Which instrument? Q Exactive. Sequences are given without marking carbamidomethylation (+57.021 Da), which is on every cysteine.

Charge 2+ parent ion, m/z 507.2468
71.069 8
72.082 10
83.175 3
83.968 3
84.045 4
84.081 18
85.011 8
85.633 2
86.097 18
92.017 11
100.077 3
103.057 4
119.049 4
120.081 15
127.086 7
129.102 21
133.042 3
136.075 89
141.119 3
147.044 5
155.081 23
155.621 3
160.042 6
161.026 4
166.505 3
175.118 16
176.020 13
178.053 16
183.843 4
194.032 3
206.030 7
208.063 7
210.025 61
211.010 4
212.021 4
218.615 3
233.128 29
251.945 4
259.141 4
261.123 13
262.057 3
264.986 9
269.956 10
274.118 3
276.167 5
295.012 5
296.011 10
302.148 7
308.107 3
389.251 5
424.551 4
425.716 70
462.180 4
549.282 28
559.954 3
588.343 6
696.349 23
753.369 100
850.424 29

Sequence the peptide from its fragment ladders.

The precursor is at m/z 507.2468, its charge is 2+, and its neutral mass is 1012.479 Da.

y ions: C-terminus first, starting mass water plus a proton (19.018):
y1 175.118: +156.100 = R
y2 276.167: +101.049 = T
y3 389.251: +113.084 = L/I
y4 549.282: +160.031 = C(+57.02)
y5 696.349: +147.067 = F
y6 753.369: +57.020 = G
y7 850.424: +97.055 = P
Final y -> MH+: 163.06 = Y

The matching peptide is YPGFCITR; 1012.480 Da is its calculated mass. Telling L from I takes more than these masses.

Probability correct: 99%
Ion assignments: 86.097 is immonium L/I | 120.081 is immonium F | 127.086 is internal PG-CO | 133.042 is immonium C(cam) | 136.075 is immonium Y | 155.081 is internal PG | 175.118 is y1 | 233.128 is a2 | 259.141 is y2-NH3 | 261.123 is b2 | 274.118 is internal CI | 276.167 is y2 | 302.148 is internal PGF | 308.107 is internal FC | 389.251 is y3 | 425.716 is y7 2+ | 462.180 is internal PGFC | 549.282 is y4 | 696.349 is y5 | 753.369 is y6 | 850.424 is y7